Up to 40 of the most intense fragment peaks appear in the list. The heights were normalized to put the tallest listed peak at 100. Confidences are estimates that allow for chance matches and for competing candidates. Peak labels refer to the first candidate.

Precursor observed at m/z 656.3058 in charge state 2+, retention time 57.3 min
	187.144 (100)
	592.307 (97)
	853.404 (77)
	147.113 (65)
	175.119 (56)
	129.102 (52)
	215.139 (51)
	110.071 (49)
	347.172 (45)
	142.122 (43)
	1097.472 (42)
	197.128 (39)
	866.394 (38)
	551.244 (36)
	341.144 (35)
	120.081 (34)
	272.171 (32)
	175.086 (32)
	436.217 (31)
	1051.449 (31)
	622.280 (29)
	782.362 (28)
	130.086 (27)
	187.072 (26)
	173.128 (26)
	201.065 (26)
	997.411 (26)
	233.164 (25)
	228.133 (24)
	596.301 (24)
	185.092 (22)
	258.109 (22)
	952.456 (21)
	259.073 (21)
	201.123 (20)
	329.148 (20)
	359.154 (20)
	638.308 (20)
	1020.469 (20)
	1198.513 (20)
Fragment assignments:
175.119 y1+ +R
866.394 y7+
1198.513 y10+ +NAM[+15.9949]
228.133 b2+ +IN
1020.469 y9-CH4SO+
120.081 imm F
Leading candidate: INAM[+15.9949]ETGQFER - 90%
Mods: oxidation on M4
Formula: C54H86N16O20S
Calculated mass: 1310.5925 Da
Mass error: +3.5 ppm
Backbone bonds with an ion: 4 of 10

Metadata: The biological source of the sample is Arabidopsis thaliana. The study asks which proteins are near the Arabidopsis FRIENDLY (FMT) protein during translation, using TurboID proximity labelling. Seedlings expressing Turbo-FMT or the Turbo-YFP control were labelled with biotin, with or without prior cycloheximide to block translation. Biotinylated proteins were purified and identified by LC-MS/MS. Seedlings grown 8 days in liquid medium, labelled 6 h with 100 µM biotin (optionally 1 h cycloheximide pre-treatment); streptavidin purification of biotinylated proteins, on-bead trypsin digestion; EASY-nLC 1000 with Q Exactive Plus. Sample details: material: seedlings; time: 8 days growth, 6 h biotin labelling; medium: liquid medium; extract: streptavidin-purified biotinylated proteins, on-bead trypsin digest. The proteins underwent trypsin digestion. Instrument of acquisition: Q Exactive Plus.